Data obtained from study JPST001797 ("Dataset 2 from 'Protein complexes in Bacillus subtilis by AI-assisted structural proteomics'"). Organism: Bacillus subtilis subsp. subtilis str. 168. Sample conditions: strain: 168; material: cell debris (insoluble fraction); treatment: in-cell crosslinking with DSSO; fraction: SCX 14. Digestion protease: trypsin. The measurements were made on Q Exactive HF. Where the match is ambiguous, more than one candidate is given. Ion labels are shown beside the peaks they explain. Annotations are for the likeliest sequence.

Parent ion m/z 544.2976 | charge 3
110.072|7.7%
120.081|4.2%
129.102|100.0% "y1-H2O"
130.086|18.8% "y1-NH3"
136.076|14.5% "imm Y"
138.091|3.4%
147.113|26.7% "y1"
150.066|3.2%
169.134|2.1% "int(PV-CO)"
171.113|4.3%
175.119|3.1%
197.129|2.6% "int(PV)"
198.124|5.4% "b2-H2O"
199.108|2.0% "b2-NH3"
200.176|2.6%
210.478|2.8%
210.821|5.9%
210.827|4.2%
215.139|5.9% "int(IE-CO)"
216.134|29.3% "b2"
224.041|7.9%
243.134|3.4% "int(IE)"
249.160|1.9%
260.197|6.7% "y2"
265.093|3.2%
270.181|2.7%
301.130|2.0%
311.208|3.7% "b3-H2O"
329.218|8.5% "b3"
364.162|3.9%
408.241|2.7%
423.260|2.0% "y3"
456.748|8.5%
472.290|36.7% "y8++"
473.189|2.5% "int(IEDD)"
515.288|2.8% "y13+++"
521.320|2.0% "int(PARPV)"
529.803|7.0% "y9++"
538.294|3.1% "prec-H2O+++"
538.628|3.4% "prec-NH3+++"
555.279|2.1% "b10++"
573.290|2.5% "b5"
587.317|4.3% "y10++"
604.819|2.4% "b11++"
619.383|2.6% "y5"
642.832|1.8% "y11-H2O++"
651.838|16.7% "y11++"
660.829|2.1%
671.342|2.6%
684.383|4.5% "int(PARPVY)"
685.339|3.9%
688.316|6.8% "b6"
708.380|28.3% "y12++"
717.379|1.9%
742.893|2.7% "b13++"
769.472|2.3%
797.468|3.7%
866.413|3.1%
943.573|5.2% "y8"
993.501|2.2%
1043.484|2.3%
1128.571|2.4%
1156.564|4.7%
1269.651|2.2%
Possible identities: {"SKIEDDPARPVYIK": "99%"}
PTMs: none
Chemical formula: C73H119N19O23
Cleavages seen: 11 of 13
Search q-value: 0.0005
Organism: Bacillus subtilis
Order not fixed by the main ion series: P7-R9